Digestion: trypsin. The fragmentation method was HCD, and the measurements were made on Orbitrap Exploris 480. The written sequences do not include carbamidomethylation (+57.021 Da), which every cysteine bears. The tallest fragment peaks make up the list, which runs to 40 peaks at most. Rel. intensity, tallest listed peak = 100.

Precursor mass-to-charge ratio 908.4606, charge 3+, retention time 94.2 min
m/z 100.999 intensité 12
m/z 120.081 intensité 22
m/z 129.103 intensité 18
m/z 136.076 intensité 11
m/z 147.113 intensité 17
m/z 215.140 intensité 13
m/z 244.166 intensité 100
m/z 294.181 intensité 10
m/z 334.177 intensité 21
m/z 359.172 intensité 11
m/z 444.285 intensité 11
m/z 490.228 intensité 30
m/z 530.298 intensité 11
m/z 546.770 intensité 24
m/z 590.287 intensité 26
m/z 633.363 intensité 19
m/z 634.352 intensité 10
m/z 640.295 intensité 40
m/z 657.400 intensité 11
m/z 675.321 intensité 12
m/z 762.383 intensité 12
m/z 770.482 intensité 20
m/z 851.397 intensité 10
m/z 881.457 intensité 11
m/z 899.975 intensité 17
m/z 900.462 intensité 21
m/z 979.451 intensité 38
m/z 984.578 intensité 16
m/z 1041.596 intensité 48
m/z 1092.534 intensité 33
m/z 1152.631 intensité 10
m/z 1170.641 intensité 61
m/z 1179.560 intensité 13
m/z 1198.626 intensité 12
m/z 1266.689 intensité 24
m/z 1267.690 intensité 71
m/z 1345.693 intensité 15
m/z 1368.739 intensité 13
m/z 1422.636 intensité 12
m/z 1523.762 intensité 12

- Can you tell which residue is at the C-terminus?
  Lysine [K].

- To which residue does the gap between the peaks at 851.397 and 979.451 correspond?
  Between the peaks lies a gap of 128.054, matching glutamine (Q), for which the residue mass is 128.059.

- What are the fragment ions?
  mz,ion
129.103,y1-H2O
147.113,y1
215.140,internal TL
244.166,y2
444.285,y4
633.363,y12-H2O 2+
640.295,b6
657.400,y6
770.482,y7
851.397,b8
979.451,b9
1041.596,y10
1092.534,b10
1152.631,y11-H2O
1170.641,y11
1179.560,b11
1266.689,y12-NH3
1422.636,b13-H2O

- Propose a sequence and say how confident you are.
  {"LPEDANPNQISCTLEN(deam)GVLNVTVPK": 0.90, "PLEDANPNQISCTLEN(deam)GVLNVTVPK": 0.05}
These differ by one swap of neighbours.

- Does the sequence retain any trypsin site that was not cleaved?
  No, none.